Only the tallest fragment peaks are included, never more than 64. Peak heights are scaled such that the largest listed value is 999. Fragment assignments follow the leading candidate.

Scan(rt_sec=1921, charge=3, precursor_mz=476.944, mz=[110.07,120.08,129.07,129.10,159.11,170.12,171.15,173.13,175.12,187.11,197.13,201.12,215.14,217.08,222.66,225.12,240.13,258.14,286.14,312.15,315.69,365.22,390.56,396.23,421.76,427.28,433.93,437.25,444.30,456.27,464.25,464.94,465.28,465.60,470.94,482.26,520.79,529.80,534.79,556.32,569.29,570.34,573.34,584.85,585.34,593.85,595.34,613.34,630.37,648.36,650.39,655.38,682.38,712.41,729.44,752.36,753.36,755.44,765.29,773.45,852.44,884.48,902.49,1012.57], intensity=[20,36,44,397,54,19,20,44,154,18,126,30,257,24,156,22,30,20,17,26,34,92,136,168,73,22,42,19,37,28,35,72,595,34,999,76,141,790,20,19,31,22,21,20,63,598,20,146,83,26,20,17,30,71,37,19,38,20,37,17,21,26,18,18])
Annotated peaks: 173.13 int SI-28, 175.12 y(1), 201.12 int SI, 215.14 a(2), 217.08 int ES, 222.66 y(3)(2+), 225.12 b(2)-18, 240.13 int KE-18, 258.14 int KE, 286.14 int VGE, 315.69 y(5)(2+), 365.22 y(6)(2+), 396.23 y(10)(3+), 421.76 y(7)(2+), 427.28 y(3)-17, 433.93 y(11)(3+), 444.30 y(3), 465.28 y(8)(2+), 470.94 precursor-18(3+), 482.26 b(4)-18, 520.79 y(9)-18(2+), 529.80 y(9)(2+), 556.32 y(4)-17, 569.29 b(5)-18, 573.34 y(4), 584.85 y(10)-18(2+), 585.34 y(10)-17(2+), 593.85 y(10)(2+), 613.34 y(5)-17, 630.37 y(5), 650.39 y(11)(2+), 682.38 b(6)-18, 712.41 y(6)-17, 729.44 y(6)
Shortlist:
#1 EIKESIVGEIRR: very strong, 99%
Modifications: none
Calculated monoisotopic mass: 1427.8096 Da
Share of listed intensity explained: 78%
Taxon: Homo sapiens
Precursor neutral mass: 1427.810 Da

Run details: The biological source of the sample is Homo sapiens. Protease used: trypsin. The fragmentation method was HCD.